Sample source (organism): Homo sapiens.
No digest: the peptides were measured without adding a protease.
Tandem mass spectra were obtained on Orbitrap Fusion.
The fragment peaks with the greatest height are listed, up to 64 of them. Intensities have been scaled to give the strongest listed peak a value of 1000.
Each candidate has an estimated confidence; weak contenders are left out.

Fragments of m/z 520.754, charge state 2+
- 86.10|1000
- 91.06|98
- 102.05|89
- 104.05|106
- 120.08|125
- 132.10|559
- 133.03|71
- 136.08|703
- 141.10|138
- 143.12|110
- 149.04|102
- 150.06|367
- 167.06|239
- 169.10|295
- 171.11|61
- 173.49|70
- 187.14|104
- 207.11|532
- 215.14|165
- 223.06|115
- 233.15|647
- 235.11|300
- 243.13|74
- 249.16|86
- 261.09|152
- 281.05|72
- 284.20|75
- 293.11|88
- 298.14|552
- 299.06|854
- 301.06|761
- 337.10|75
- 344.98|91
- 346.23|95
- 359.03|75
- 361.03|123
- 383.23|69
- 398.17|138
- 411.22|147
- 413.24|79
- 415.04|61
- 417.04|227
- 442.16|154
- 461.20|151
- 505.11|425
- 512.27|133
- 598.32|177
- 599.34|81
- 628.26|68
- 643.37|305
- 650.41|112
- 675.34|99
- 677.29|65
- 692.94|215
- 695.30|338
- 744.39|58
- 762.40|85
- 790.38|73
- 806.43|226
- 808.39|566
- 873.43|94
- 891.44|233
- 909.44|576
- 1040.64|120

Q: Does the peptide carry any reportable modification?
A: No, nothing to report.

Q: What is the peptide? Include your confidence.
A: {"GLLESVYEM": "high"}

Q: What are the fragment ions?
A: 86.10 [L/I immonium], 102.05 [E immonium], 104.05 [M immonium], 136.08 [Y immonium], 143.12 [a2], 150.06 [y1], 171.11 [b2], 261.09 [y2-H2O], 284.20 [b3], 413.24 [b4], 442.16 [y3], 599.34 [b6], 628.26 [y5], 744.39 [b7-H2O], 762.40 [b7], 873.43 [b8-H2O]

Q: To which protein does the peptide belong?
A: DNA-dependent protein kinase catalytic subunit (PRKDC, P78527), residues 1796 to 1804.

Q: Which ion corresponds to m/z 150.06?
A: At m/z 150.06: y1, corresponding to the last residue (M), charge 1+.

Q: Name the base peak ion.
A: The peak at m/z 86.10 belongs to L/I immonium, i.e. the immonium ion of leucine or isoleucine.